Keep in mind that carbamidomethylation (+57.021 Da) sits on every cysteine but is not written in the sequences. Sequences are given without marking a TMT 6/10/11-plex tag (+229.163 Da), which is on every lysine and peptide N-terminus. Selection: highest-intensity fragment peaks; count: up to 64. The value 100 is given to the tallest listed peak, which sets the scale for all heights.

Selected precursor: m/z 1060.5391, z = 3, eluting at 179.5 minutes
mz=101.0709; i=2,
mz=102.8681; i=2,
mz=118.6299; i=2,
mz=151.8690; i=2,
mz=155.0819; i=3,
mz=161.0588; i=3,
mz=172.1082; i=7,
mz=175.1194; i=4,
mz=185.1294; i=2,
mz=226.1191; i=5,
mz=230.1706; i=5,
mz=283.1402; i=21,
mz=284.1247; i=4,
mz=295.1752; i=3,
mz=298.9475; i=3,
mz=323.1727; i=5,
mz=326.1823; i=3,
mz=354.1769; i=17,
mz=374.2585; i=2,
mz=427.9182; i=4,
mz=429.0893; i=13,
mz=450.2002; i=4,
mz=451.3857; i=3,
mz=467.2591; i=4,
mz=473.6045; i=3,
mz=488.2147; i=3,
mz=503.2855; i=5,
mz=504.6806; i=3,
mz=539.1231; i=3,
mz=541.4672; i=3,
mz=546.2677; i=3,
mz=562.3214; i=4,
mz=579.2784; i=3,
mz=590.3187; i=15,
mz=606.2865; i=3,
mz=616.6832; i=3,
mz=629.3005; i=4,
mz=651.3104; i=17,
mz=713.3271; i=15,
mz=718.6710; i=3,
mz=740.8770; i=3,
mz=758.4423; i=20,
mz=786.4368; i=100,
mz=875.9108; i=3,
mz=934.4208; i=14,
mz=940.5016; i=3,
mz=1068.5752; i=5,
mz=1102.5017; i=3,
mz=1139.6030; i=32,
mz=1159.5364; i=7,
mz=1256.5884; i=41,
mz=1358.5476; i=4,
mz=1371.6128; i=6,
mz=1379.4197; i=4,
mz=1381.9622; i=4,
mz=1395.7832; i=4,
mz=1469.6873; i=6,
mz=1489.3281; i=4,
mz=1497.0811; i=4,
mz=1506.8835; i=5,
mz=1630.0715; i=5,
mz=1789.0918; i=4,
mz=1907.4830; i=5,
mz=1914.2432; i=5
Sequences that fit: {"LCSPVPGQALMDLVVNPPQPGEPSYER": "90%"}
Elemental formula: C137[13C]4H224N35[15N]O43S2 | Error: -1.2 ppm | Matched intensity: 69% | Cleavages seen: 12 of 26 | Neutral mass: 3178.595 Da | Order not shown by the fragments: L1-C2, P4-V5, P6-G7, L10-V14, V15-N16, P18-Q19, P20-E22, P23-E26
Peak assignments:
  101.07 Q immonium
  155.08 int PG
  175.12 y1
  185.13 int AL
  226.12 int PQ
  230.17 tag ion
  283.14 int PGQ
  284.12 int PGE
  323.17 int PPQ
  354.18 int PGQA
  450.20 y3-NH3
  467.26 int PGQAL
  503.29 b2
  562.32 a3
  590.32 b3
  606.29 int PPQPGE
  651.31 y5
  758.44 a5
  786.44 b5
  934.42 y8
  940.50 b7
  1068.58 b8
  1139.60 b9
  1159.54 y10
  1256.59 y11
  1469.69 y13

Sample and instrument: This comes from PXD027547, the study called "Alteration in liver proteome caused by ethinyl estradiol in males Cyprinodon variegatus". The sample is from Cyprinodon variegatus. The sample: run type: fraction series; material: liver; sex: male; TMT mix: 5 ethinyl estradiol 100 ng/L pools and 5 solvent control (DMSO) pools; time: 7 days exposure. Proteins were proteolysed with trypsin. Measured on LTQ Orbitrap Elite.